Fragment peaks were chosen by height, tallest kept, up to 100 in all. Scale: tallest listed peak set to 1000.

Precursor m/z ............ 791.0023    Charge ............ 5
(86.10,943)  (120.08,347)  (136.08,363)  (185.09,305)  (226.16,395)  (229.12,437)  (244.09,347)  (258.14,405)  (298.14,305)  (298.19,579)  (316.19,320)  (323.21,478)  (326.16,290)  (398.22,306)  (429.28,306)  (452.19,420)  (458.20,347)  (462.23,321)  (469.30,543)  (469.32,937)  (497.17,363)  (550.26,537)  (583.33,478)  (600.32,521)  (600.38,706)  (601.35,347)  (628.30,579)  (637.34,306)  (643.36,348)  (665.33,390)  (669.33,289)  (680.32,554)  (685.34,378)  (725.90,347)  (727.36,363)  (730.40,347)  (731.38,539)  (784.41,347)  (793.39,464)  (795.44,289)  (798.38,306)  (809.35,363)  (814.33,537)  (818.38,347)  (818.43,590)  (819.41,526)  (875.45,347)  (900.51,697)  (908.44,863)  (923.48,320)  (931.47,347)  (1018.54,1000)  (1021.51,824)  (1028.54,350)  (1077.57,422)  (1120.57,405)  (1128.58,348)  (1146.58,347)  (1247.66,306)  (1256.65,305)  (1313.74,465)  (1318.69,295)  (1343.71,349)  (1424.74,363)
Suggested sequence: LVEWHQLDVSSFLDQVTGFLGEHGQLDGLSSSPPKK
Probability correct: 90%
PTMs: none
Monoisotopic mass: 3949.9850 Da
Bond coverage: 11 of 35
Source protein: UBX domain-containing protein 7 (UBXN7, O94888)
Species: Homo sapiens
Precursor neutral mass: 3949.975 Da
Order not fixed by the main ion series: L1-H5, L7-D8, S10-Q15, V16-F19, L20-E22, H23-D27, G28-L29, P33-K36
Annotation: 469.30 [y4+], 643.36 [y6+], 730.40 [y7+], 900.51 [y9+], 725.90 [y14++], 875.45 [y17++], 1077.57 [y21++], 665.33 [b5+], 793.39 [b6+], 1021.51 [b8+], 1120.57 [b9+], 637.34 [a5+], 86.10 [L/I immonium]

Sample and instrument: The sample was prepared from Homo sapiens. Sample details: material: induced pluripotent stem cells; strain: 32R1-P32. Protein digestion was performed with trypsin. Source instrument: TripleTOF 5600.